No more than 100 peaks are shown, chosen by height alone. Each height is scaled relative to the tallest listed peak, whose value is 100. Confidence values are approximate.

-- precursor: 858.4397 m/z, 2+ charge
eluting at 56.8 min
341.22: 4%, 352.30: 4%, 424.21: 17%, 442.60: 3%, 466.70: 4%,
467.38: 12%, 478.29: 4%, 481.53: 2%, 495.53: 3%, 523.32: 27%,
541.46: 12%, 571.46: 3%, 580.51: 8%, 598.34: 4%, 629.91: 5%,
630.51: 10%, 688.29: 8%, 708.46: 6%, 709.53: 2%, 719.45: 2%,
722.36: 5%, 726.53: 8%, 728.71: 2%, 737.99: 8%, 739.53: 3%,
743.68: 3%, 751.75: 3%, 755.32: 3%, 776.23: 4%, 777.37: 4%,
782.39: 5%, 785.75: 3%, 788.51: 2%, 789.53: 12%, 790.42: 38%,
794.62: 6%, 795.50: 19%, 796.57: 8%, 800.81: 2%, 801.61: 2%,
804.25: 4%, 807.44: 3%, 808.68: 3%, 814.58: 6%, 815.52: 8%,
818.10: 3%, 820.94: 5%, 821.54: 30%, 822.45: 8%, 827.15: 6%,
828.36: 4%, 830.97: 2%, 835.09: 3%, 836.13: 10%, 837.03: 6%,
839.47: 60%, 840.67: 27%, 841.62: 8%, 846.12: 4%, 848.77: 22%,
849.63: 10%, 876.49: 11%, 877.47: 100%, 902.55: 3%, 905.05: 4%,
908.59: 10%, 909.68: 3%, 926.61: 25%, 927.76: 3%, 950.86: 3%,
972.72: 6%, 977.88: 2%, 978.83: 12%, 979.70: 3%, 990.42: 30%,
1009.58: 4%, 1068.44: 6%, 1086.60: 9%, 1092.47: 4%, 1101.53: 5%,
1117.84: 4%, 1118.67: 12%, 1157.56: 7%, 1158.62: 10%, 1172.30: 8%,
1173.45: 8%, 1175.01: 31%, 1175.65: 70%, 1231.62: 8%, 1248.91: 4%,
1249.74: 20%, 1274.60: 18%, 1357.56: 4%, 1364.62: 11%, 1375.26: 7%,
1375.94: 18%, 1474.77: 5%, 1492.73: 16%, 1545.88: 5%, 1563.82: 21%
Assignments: 341.22 is b4 | 352.30 is y3 | 424.21 is b5-18 | 467.38 is y4 | 523.32 is b6-18 | 541.46 is b6 | 580.51 is b7-18 | 598.34 is b7 | 630.51 is y5 | 688.29 is y12^2 | 708.46 is b8-18 | 726.53 is b8 | 737.99 is y13^2 | 790.42 is y6 | 821.54 is b9-18 | 822.45 is b9-18 13C | 839.47 is b9 | 877.47 is y7 | 908.59 is b10-18 | 926.61 is b10 | 927.76 is b10 13C | 990.42 is y8 | 1086.60 is b11 | 1101.53 is y9-17 | 1118.67 is y9 | 1157.56 is y10-18 | 1158.62 is y10-17 | 1175.65 is y10 | 1231.62 is b12-18 | 1249.74 is b12 | 1274.60 is y11 | 1364.62 is b13 | 1492.73 is b14 | 1545.88 is b15-18 | 1563.82 is b15
Top hit: GALVTVGQLSC[Carbamidomethyl]YDQAK[Label:13C(6)]
Posterior probability: 99%
Alternative assignments: none
Formula: C67[13C]6H120N20O25S; Calculated mass: 1714.8655 Da; Mass error: -0.4 ppm; Matched intensity: 62%; Bonds covered: 13 of 15; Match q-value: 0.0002; Protein match: Mitochondrial dicarboxylate carrier (Slc25a10, Q9QZD8); Residues: 170-185; Species: Mus musculus; Precursor neutral mass: 1714.865 Da

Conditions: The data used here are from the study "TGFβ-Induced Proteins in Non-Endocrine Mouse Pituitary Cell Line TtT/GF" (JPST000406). The sample was sourced from Mus musculus. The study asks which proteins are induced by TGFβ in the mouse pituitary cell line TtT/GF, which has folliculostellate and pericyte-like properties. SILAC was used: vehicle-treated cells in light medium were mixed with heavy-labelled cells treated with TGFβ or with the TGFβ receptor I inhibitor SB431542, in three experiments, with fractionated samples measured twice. Conditions of this sample: strain: TtT/GF; material: cultured cells; silac mix: vehicle (light) and SB431542 TGFβ receptor I inhibitor (heavy); fraction: fraction 21. Digestion: trypsin. Instrument = LTQ Orbitrap. MS2 resolution: low (0.5 m/z tolerance).